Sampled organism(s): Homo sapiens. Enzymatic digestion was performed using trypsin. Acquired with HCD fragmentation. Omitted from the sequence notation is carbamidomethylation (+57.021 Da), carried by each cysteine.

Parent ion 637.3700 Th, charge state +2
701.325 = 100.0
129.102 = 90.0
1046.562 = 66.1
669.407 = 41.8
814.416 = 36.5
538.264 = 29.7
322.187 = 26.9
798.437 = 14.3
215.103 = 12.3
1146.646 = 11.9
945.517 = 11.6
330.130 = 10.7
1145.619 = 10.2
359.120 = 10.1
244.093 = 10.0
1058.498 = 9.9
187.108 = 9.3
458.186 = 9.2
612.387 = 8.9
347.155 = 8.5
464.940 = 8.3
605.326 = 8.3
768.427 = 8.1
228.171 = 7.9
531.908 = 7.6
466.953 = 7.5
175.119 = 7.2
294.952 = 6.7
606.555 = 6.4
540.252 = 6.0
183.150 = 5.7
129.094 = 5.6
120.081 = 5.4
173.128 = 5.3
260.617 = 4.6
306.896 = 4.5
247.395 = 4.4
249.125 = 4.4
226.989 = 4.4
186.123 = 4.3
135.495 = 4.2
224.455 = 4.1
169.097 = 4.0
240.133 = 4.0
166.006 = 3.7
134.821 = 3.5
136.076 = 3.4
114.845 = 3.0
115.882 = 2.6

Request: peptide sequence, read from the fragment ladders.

The precursor's neutral mass is 1272.725 Da, given m/z 637.3700 and charge 2+.

y series, C-terminal end first, starting from the mass of water plus a proton (19.018):
y1 175.119: +156.101 = R
y(n) 612.387: +437.268 = a gap, not read here
y(n) 669.407: +57.020 = G
y(n) 798.437: +129.030 = E
y(n) 945.517: +147.080 = F
y(n) 1046.562: +101.045 = T
y(n) 1145.619: +99.057 = V
Spacing between the final y ion and MH+: 128.11 = K

From a start of one proton (1.007), the b ions read from the N-terminal end:
b2 228.171: +227.164 = a gap, perhaps K + V
b(n) 605.326: +377.155 = a gap, not read here

Result: KVTFEG{437.268}R, incomplete where a mass is shown.

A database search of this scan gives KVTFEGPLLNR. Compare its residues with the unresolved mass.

The gap of 437.268 is PLLN, calculated 437.264.
Calculated mass 1272.719 Da; observed 1272.725 Da.

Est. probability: 99%
Assigned peaks: imm F 120.081, y1 175.119, b2 228.171, b5 605.326, y5 612.387, y6 669.407, y7 798.437, y8 945.517, y9 1046.562, y10 1145.619